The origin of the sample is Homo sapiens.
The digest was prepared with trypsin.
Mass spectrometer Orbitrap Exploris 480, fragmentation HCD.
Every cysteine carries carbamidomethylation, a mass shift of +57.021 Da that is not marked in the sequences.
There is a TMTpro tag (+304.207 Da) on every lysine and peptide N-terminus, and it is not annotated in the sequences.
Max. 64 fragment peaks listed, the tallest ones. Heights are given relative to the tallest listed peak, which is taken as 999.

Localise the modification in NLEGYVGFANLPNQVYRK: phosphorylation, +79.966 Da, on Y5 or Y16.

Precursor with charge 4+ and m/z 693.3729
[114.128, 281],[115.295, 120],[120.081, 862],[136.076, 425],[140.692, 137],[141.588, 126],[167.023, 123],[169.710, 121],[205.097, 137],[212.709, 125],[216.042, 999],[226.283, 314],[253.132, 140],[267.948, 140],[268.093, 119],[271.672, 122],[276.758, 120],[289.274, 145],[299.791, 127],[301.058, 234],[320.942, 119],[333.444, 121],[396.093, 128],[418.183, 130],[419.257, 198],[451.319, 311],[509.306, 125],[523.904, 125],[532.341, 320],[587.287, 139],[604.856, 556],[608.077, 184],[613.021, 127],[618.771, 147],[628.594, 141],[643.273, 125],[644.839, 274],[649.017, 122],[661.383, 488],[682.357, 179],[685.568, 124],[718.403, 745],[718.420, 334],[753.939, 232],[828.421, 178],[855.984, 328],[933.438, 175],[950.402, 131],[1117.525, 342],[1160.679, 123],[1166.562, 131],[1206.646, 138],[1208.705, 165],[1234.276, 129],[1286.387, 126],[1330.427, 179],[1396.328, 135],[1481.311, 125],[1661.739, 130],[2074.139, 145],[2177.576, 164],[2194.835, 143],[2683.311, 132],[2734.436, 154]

The modified residue is Y5: NLEGY[Phospho]VGFANLPNQVYRK. Fits Y5, not Y16: y7(2+) at 604.856, y9(2+) at 718.420 and b7 at 1117.525.

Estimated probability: 0.99
Peak annotations:
y1 451.319
y7 1208.705
y7(2+) 604.856
y9(2+) 718.420
y10(2+) 753.939
y12(2+) 855.984
b1 419.257
b2 532.341
b3 661.383
b4 718.403
b7 1117.525
imm(F) 120.081
imm(Y) 136.076
imm(Y(ph)) 216.042